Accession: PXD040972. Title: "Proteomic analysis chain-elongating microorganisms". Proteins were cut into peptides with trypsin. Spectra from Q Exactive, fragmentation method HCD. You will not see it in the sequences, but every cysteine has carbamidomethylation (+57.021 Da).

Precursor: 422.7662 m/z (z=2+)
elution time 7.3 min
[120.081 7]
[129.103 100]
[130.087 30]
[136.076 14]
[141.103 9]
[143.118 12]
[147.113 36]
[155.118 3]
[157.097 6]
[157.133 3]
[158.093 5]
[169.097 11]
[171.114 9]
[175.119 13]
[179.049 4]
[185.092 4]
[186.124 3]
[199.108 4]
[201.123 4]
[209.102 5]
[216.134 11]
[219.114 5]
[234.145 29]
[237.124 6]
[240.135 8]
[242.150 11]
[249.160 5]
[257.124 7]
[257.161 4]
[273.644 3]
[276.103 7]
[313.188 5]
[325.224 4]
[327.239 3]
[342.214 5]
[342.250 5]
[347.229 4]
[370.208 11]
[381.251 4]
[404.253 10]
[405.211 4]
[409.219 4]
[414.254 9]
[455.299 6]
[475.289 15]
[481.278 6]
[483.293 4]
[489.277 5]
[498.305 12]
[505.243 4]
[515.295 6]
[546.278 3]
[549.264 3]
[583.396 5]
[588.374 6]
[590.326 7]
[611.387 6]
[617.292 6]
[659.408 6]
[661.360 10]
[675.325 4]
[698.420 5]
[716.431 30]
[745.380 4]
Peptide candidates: {"KGAIAGISK": "99%"}
PTMs: none
Formula: C37H69N11O11
Calculated mass: 843.5178 Da
Intensity explained: 65%
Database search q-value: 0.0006
Precursor neutral mass: 843.518 Da
Stretches of unproven order: none
Identified fragments: 129.103 is y1-18, 130.087 is y1-17, 143.118 is int(GI-28), 147.113 is y1, 169.097 is b2-17, 171.114 is int(GI), 186.124 is b2, 201.123 is int(IS), 216.134 is y2-18, 234.145 is y2, 240.135 is b3-17, 242.150 is int(GAI), 257.161 is b3, 313.188 is int(GAIA), 347.229 is y3, 404.253 is y4, 414.254 is precursor-17(2+), 475.289 is y5, 481.278 is b6-17, 498.305 is b6, 583.396 is a7, 588.374 is y6, 611.387 is b7, 659.408 is y7, 698.420 is b8, 716.431 is y8